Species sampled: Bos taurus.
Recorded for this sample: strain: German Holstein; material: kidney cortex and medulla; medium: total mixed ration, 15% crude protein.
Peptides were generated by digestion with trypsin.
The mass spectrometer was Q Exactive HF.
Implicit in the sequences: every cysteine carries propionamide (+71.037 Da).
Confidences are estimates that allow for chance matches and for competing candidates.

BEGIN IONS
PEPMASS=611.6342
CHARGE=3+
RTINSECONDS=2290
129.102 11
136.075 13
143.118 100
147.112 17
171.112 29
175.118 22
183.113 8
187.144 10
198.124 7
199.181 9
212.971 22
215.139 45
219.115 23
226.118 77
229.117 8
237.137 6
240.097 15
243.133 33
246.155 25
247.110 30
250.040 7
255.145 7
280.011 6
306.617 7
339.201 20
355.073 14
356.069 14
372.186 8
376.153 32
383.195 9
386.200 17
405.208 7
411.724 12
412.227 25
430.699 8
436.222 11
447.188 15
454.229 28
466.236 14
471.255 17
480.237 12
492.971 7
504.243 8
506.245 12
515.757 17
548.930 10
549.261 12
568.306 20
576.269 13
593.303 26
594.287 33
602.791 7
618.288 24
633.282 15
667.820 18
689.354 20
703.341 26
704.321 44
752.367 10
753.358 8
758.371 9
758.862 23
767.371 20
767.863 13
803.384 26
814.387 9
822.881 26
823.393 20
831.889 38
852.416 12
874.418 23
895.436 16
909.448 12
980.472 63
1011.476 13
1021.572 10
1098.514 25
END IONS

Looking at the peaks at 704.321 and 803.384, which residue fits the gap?
Difference 99.063, in line with valine (V) (residue mass 99.068).

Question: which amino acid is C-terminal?
R, arginine.

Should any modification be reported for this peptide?
No modification to report.

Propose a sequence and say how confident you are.
GIEQAVHSHAVAEEEAR
Confidence: 99%

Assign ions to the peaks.
175.118 -> y1, 246.155 -> y2, 504.243 -> y4, 633.282 -> y5, 704.321 -> y6, 803.384 -> y7, 874.418 -> y8, 1011.476 -> y9, 506.245 -> y9^2, 1098.514 -> y10, 618.288 -> y11^2, 667.820 -> y12^2, 703.341 -> y13^2, 767.371 -> y14^2, 831.889 -> y15^2, 171.112 -> b2, 480.237 -> b9^2, 515.757 -> b10^2, 758.371 -> y14-18^2, 758.862 -> y14-17^2, 822.881 -> y15-18^2, 143.118 -> a2

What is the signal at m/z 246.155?
The m/z 246.155 peak is y2, meaning the last 2 residues (AR), charge 1+.

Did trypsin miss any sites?
Missed sites: 0.

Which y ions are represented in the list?
y1, y2, y4, y5, y6, y7, y8, y9, y10, y11, y12, y13, y14 and y15.

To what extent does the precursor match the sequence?
A theoretical m/z of 611.6344 puts the error at -0.3 ppm.